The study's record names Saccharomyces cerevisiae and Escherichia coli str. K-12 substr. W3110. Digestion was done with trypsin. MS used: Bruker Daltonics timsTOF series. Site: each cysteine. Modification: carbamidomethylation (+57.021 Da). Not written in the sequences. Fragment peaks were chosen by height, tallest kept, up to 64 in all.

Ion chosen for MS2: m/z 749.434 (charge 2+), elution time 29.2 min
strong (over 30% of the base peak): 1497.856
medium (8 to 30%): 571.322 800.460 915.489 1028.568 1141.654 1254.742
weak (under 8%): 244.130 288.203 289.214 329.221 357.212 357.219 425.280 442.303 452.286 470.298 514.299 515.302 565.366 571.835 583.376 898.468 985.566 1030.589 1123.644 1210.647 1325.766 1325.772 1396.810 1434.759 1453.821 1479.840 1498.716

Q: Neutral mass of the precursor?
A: 1496.853 Da [(m/z − 1.00728) × 2].

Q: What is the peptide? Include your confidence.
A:
  TAAILLDTKGPEIR, confident

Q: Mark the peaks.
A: 244.13 b3+; 288.20 y2+; 357.21 b4+; 442.30 a5+; 452.29 b5-H2O+; 470.30 b5+; 514.30 y4+; 565.37 b6-H2O+; 571.32 y5+; 583.38 b6+; 800.46 y7+; 898.47 y8-NH3+; 915.49 y8+; 1028.57 y9+; 1123.64 y10-H2O+; 1141.65 y10+; 1210.65 b12+; 1254.74 y11+; 1325.77 y12+; 1396.81 y13+; 1497.86 precursor+

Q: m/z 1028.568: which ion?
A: The peak at m/z 1028.568 is assigned to y9+, which represents the last 9 residues (LDTKGPEIR), charge 1+.